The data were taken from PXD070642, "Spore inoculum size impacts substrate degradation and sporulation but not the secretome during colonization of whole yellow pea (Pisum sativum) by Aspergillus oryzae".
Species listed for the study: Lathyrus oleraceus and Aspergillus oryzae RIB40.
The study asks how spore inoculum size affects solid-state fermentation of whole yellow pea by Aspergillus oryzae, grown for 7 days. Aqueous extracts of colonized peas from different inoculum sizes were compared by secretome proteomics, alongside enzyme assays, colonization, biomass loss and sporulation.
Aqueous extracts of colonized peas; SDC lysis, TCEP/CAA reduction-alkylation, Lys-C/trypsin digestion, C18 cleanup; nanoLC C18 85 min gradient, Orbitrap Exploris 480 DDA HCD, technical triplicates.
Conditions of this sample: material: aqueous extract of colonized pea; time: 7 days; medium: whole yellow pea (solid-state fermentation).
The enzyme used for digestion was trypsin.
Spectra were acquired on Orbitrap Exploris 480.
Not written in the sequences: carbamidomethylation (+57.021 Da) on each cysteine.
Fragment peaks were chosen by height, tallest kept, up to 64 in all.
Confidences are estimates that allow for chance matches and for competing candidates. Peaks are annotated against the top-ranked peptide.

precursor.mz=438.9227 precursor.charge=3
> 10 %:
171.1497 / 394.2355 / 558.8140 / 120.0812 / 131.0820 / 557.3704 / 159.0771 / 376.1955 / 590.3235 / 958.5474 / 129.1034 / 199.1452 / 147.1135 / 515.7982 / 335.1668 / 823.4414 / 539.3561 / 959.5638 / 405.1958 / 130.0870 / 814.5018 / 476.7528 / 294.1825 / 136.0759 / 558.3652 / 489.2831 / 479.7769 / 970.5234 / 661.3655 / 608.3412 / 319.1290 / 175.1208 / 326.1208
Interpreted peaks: imm F = 120.0812, y1-H2O = 129.1034, y1-NH3 = 130.0870, internal SA-CO = 131.0820, y1 = 147.1135, internal SA = 159.0771, a2 = 171.1497, b2 = 199.1452, y2 = 294.1825, y9 2+ = 479.7769, y11 2+ = 558.8140, y12 2+ = 608.3412, y7 = 814.5018, y9 = 958.5474
Assignment: VVSAGSPRPGIFK (0.99)
PTMs: none
Molecular formula: C60H99N17O16
Error: +0.5 ppm
Share of listed intensity explained: 53%
Bond coverage: 6 of 12
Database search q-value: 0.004
Protein: glucan endo-1,3-beta-D-glucosidase (AO090003000923, Q2UK76)
Neutral mass: 1313.746 Da